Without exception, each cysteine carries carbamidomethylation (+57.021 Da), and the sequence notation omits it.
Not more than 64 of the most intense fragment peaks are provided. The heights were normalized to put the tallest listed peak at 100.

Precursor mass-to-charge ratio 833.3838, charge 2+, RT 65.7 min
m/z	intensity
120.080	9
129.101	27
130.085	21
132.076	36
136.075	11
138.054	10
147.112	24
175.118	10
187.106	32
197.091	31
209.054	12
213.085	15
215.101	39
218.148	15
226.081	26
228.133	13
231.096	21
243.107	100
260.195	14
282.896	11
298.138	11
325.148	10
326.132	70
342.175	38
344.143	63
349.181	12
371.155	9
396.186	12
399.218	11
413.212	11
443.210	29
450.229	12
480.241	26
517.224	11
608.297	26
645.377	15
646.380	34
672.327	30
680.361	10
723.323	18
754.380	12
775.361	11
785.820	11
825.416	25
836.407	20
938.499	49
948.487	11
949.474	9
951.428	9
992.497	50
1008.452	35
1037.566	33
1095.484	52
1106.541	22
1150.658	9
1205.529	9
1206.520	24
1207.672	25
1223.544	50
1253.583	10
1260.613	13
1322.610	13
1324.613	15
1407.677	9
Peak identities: 175.12 [y1 +R] | 349.18 [y3 +SS] | 450.23 [y4 +T] | 608.30 [y6 +SA] | 723.32 [y7 +D] | 836.41 [y8 +L] | 951.43 [y9 +D] | 1008.45 [y10 +G] | 1095.48 [y11 +S] | 1223.54 [y12 +Q] | 1322.61 [y13 +V] | 215.10 [b2 +(+42.01)-AT] | 344.14 [b3 +E] | 443.21 [b4 +V] | 1205.53 [y12-18] | 1206.52 [y12-17] | 197.09 [b2-18] | 326.13 [b3-18] | 187.11 [a2]
ID: (+42.01)-ATEVQSGDLDSATSSR [99%]
Share of listed intensity explained: 38%
Backbone bonds with an ion: 12 of 15
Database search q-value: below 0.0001
Protein match: Golgi resident protein GCP60 (ACBD3, A0A671XDN2)
Residues: 2-17
Species: Sparus aurata
Stretches of unproven order: A1-T2, S11-A12
Further peaks fit a co-eluting peptide: DVSSAGLVIANHQDIK, 2+, precursor 833.94. Ions: 147.11 [y1] | 260.20 [y2] | 517.22 [b6] | 754.38 [y6] | 825.42 [y7] | 938.50 [y8] | 1037.57 [y9] | 1150.66 [y10] | 1207.67 [y11] | 1407.68 [b14]

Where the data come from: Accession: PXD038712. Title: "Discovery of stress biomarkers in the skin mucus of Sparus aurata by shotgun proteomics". Organism of origin: Sparus aurata. Conditions of this sample: material: skin mucus; treatment: hypoxia. Protease for the digest: trypsin. Analysis was carried out on Q Exactive.